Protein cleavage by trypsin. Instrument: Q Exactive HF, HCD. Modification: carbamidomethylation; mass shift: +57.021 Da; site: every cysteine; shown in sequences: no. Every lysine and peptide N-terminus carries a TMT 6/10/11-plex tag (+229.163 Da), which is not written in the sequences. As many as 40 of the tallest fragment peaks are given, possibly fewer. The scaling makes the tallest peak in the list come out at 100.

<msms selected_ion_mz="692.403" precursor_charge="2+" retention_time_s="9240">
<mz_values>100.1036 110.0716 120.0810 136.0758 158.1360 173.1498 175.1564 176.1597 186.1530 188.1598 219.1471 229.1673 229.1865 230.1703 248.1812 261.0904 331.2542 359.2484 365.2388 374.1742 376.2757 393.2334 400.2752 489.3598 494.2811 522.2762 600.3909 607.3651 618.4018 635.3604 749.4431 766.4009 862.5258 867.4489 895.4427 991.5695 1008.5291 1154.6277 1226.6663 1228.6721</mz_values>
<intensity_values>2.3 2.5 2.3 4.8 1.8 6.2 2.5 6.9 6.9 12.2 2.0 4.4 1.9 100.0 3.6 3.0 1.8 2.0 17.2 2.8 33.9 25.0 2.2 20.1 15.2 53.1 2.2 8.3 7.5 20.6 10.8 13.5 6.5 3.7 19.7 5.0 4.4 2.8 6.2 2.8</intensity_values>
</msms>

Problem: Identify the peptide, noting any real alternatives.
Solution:
  YEIMEIK 99%

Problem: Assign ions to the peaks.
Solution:
136.0758  immonium Y
230.1703  cleaved tag
261.0904  int(ME)
359.2484  y(1)-NH3
365.2388  a(1)
374.1742  int(EIM)
376.2757  y(1)
393.2334  b(1)
489.3598  y(2)
494.2811  a(2)
522.2762  b(2)
600.3909  y(3)-H2O
607.3651  a(3)
618.4018  y(3)
635.3604  b(3)
749.4431  y(4)
766.4009  b(4)
862.5258  y(5)
867.4489  a(5)
895.4427  b(5)
991.5695  y(6)
1008.5291  b(6)

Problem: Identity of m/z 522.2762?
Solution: The identity of the m/z 522.2762 peak is b(2): the first 2 residues (YE), charge 1+.